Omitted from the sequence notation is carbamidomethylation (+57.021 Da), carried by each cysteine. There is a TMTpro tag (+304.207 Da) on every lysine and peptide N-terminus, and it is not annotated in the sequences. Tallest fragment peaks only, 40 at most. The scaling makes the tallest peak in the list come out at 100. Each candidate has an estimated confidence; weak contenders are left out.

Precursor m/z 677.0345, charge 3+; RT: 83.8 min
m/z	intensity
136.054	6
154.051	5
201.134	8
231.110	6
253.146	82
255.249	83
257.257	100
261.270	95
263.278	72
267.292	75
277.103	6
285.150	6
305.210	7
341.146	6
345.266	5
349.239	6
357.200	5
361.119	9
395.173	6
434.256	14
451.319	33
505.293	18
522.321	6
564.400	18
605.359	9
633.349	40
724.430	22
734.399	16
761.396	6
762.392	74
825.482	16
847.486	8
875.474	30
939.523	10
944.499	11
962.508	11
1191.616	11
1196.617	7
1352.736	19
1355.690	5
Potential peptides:
- EAQELSQNTCIK	0.99
Elemental formula: C73[13C]14H147N19[15N]4O29S; Error: +0.5 ppm; Explained intensity: 34%; Backbone bonds with an ion: 11 of 11; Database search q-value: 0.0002; Precursor neutral mass: 2028.082 Da
Peak identities: 451.319 y1, 564.400 y2, 724.430 y3, 825.482 y4, 939.523 y5, 434.256 b1, 505.293 b2, 633.349 b3, 762.392 b4, 875.474 b5, 962.508 b6, 944.499 b6-H2O, 605.359 a3, 734.399 a4, 847.486 a5

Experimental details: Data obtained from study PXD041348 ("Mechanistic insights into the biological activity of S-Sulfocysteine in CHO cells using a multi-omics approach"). Source species: Cricetulus griseus. Conditions of this sample: run type: fraction series; strain: CHO-K1 GS; material: cells; extract: tryptic peptides, high pH reversed-phase fraction; fraction: fraction 2. Protease used: trypsin. Instrument for these spectra: timsTOF Pro.